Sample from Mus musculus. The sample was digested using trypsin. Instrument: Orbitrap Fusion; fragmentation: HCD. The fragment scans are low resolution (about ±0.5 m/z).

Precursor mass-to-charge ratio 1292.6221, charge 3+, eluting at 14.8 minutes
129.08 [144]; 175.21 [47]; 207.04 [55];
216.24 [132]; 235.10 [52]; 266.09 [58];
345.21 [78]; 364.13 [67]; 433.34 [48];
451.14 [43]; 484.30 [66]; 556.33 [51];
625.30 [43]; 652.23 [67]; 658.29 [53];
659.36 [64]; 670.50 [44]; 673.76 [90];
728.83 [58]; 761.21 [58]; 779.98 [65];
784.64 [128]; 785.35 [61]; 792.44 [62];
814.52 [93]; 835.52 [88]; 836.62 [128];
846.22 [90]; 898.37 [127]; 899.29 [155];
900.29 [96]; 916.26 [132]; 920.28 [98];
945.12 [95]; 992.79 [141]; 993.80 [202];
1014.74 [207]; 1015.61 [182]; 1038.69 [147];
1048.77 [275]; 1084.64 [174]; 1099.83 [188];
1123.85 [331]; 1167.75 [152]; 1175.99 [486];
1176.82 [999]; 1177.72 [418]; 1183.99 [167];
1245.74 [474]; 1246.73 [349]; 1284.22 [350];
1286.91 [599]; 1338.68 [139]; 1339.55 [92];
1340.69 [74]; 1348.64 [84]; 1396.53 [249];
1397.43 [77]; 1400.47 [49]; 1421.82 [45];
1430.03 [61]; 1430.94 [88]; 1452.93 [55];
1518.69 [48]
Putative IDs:
1) SFESKPSAHLPAGHHSEPAKPVHSQSQPNFSSYSSK as its M+1 isotope 70%
2) SFESKPSAHLPAGHHSEPAKPVHSQSQPN[Deamidated]FSSYSSK 10%
Either deamidation, or the instrument picked a heavier isotope.
Fragment ions, taking the likeliest candidate:
- y1-H2O, 129.08
- a2, 207.04
- y2-H2O, 216.24
- b2, 235.10
- b3, 364.13
- b4, 451.14
- y4, 484.30
- b6-NH3, 659.36
- y28(3+), 1014.74
- y19(2+), 1038.69
- b20(2+), 1048.77
- b10, 1084.64
- y31(3+), 1099.83
- y25-H2O(2+), 1338.68
- y26(2+), 1396.53
- y27(2+), 1452.93